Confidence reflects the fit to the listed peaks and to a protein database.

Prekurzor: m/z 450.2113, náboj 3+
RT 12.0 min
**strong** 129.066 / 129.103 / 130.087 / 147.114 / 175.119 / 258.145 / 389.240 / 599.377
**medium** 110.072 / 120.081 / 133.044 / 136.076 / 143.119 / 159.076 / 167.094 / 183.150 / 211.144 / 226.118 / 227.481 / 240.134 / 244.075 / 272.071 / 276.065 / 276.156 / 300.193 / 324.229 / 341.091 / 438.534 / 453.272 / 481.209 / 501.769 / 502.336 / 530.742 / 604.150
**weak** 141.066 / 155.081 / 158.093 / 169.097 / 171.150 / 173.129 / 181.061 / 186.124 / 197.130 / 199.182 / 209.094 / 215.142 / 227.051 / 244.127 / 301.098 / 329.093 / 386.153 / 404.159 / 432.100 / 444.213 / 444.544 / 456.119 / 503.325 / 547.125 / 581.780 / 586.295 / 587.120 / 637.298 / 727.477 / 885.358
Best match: [Carbamidomethyl]-EC[Carbamidomethyl]C[Carbamidomethyl]DKPLLEK
Posterior probability: 60%
Competing matches: E[Carbamidomethyl]C[Carbamidomethyl]C[Carbamidomethyl]DKPLLEK, probability 20%; EC[Carbamidomethyl]C[Carbamidomethyl]D[Carbamidomethyl]KPLLEK, probability 5%
The fragments leave the site open.
From protein: Albumin (ALB, P02769)
Ion assignments (best match): 147.11 -> y1 | 276.16 -> y2 | 389.24 -> y3 | 599.38 -> y5 | 300.19 -> y5 2+ | 727.48 -> y6 | 501.77 -> y8 2+ | 581.78 -> y9 2+ | 129.10 -> y1-H2O | 130.09 -> y1-NH3 | 258.15 -> y2-H2O | 329.09 -> b2-H2O | 604.15 -> b4-H2O | 159.08 -> a1 | 444.21 -> precursor-H2O 3+ | 324.23 -> internal PLL | 404.16 -> internal C[Carbamidomethyl]DK | 453.27 -> internal PLLE | 133.04 -> imm. C(cam) | 444.54 -> precursor-H2O 3+ 13C

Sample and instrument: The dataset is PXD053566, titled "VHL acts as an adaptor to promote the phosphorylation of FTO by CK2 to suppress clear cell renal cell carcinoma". The sample was obtained from Homo sapiens. Digestion protease: trypsin. Mass spectrometer: Q Exactive HF. Fragmentation method: HCD.